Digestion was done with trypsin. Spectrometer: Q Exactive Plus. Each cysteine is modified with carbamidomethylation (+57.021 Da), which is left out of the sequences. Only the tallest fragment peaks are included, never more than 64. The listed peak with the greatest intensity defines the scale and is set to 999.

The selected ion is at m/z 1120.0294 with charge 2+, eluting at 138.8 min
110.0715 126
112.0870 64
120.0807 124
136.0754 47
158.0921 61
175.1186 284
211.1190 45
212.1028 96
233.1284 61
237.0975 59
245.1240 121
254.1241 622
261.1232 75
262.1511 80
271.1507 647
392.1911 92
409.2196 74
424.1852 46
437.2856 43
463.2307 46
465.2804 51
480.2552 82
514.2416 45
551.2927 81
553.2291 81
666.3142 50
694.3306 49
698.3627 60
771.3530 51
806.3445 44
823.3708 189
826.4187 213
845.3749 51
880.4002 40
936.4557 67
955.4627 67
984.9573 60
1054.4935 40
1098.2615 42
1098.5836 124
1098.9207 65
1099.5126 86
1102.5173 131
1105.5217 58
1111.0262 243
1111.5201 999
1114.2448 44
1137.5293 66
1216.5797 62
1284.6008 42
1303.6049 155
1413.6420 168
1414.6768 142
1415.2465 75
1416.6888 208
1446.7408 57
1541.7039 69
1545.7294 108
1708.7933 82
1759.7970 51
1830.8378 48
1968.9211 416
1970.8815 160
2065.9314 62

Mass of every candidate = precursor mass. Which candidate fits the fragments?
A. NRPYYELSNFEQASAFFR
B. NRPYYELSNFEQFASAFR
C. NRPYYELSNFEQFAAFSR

Answer: C (NRPYYELSNFEQFAAFSR).

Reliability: 99%
Matched peaks: y1 +R (175.1186), y2 +S (262.1511), y3 +F (409.2196), y4 +A (480.2552), y5 +A (551.2927), y6 +F (698.3627), y7 +Q (826.4187), y8 +E (955.4627), y10 +NF (1216.5797), y11 +S (1303.6049), y12 +L (1416.6888), y13 +E (1545.7294), y14 +Y (1708.7933), y16 +PY (1968.9211), y16^2 (984.9573), b2 +NR (271.1507), b5 +PYY (694.3306), b6 +E (823.3708), b7 +L (936.4557), b9 +SN (1137.5293), b10 +F (1284.6008), b11 +E (1413.6420), b12 +Q (1541.7039), b12^2 (771.3530), b14 +FA (1759.7970), b14^2 (880.4002), b15 +A (1830.8378), y1-NH3 (158.0921), y2-NH3 (245.1240), y3-NH3 (392.1911), y4-NH3 (463.2307), y17-NH3^2 (1054.4935), b2-NH3 (254.1241), b4-NH3 (514.2416), b6-NH3 (806.3445), p-H2O^2 (1111.0262), p-NH3^2 (1111.5201), int(PY-CO) (233.1284), int(PY) (261.1232), int(PYY) (424.1852), int(PYYE) (553.2291), int(PYYEL) (666.3142), imm. R-NH3 (112.0870), imm. F (120.0807), imm. Y (136.0754)